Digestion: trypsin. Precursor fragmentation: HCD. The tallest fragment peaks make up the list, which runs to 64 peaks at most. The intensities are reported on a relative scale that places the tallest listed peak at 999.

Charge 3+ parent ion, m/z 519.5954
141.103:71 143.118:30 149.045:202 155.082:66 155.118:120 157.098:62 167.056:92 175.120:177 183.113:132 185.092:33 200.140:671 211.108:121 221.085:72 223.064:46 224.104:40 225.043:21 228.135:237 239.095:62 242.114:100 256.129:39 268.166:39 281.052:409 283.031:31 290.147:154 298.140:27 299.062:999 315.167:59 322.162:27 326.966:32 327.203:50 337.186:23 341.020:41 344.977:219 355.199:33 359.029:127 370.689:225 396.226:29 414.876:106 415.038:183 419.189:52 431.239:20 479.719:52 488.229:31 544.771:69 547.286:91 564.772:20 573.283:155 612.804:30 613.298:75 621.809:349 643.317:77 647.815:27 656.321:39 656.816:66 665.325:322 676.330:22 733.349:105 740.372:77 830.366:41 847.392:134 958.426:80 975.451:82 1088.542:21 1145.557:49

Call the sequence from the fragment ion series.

The precursor m/z of 519.5954 at charge 3+ translates to a neutral mass of 1555.764 Da.

The y series is read from the C-terminus and starts from water plus a proton (19.018):
y1 175.120: +156.102 = R
y2 290.147: +115.027 = D
y3 419.189: +129.042 = E
y4 547.286: +128.097 = K
y5 676.330: +129.044 = E
y6 733.349: +57.019 = G
y7 847.392: +114.043 = N
y8 975.451: +128.059 = Q
y9 1088.542: +113.091 = L/I
y10 1145.557: +57.015 = G
Last y ion to MH+: 411.21 = a gap that this step does not resolve

From a start of one proton (1.007), the b ions read from the N-terminal end:
b2 228.135: +227.128 = a gap that could be A + R, or L/I + N, or Q + V
b3 315.167: +87.032 = S

Across the two ladders, b 315.167 to the complement of y 1145.557: 97.05 = P

Partial sequence: [gap 227.128]SPGLQNGEKEDR. I and L are not distinguished.

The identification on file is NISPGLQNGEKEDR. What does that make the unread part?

227.128 = NI (calculated 227.127)
Whole peptide: calculated 1555.759 Da, measured 1555.764.

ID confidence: confident, 99%
Explained peaks:
155.082: int PG
157.098: int SP-CO
175.120: y1
185.092: int SP
200.140: a2
211.108: b2-NH3
224.104: int SPG-H2O
228.135: b2
242.114: int SPG
268.166: int PGL
290.147: y2
298.140: b3-NH3
315.167: b3
355.199: int ISPG
396.226: int PGLQ
414.876: y11+++
419.189: y3
479.719: y8-NH3++
488.229: y8++
544.771: y9++
547.286: y4
564.772: y10-NH3++
573.283: y10++
612.804: y11-H2O++
613.298: y11-NH3++
621.809: y11++
656.321: y12-H2O++
656.816: y12-NH3++
665.325: y12++
676.330: y5
733.349: y6
830.366: y7-NH3
847.392: y7
958.426: y8-NH3
975.451: y8
1088.542: y9
1145.557: y10